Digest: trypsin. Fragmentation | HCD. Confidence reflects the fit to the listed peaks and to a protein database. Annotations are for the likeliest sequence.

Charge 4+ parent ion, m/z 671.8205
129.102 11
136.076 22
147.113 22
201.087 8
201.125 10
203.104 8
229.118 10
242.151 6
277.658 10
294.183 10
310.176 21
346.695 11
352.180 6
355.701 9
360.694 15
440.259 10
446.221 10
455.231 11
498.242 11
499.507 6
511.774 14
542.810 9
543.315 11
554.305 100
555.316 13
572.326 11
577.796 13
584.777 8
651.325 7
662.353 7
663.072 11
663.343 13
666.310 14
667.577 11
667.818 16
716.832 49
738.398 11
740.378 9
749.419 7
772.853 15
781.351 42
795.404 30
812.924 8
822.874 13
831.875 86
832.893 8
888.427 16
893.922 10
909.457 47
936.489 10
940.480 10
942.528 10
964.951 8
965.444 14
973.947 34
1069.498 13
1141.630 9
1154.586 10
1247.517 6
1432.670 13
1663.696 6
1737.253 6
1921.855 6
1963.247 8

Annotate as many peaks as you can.
y1-H2O: 129.102
Y immonium: 136.076
y1: 147.113
b5^2+: 277.658
y2: 310.176
b7-H2O^2+: 360.694
b4: 440.259
b9-H2O^2+: 446.221
b9^2+: 455.231
y4: 498.242
b10^2+: 511.774
b5: 554.305
y10^2+: 584.777
y11^2+: 666.310
prec-NH3^4+: 667.577
y12^2+: 716.832
b7: 738.398
y13-NH3^2+: 772.853
y13^2+: 781.351
b8: 795.404
y14-H2O^2+: 822.874
y14^2+: 831.875
y15^2+: 888.427
b9: 909.457
y17-H2O^2+: 964.951
y17-NH3^2+: 965.444
y17^2+: 973.947
y12: 1432.670

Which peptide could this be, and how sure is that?
[+42.0106]-ARVANPSGNLTETYVQDRGDGMYK, probability 99%

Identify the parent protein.
Filamin-A (FLNA, P21333), residues 1295 to 1318.